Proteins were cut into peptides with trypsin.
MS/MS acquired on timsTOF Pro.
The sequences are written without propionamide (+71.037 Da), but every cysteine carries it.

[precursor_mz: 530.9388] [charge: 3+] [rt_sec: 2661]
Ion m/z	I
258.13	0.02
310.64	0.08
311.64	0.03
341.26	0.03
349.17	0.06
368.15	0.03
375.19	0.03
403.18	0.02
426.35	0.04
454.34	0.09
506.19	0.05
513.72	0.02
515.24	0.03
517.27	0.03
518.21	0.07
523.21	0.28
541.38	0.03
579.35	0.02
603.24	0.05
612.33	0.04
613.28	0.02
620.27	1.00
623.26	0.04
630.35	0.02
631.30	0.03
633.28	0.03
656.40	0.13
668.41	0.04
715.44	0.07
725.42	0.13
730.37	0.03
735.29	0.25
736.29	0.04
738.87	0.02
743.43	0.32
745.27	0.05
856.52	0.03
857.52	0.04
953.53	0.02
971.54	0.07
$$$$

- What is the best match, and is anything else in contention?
  KVLISDSLDPCCR
Estimated confidence: almost certain

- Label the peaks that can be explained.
  310.64 y4^2 | 341.26 b3 | 349.17 y2 | 368.15 y5^2 | 454.34 b4 | 506.19 y3-NH3 | 523.21 y3 | 541.38 b5 | 603.24 y4-NH3 | 620.27 y4 | 656.40 b6 | 715.44 a7 | 725.42 b7-H2O | 735.29 y5 | 743.43 b7 | 856.52 b8 | 953.53 b9-H2O | 971.54 b9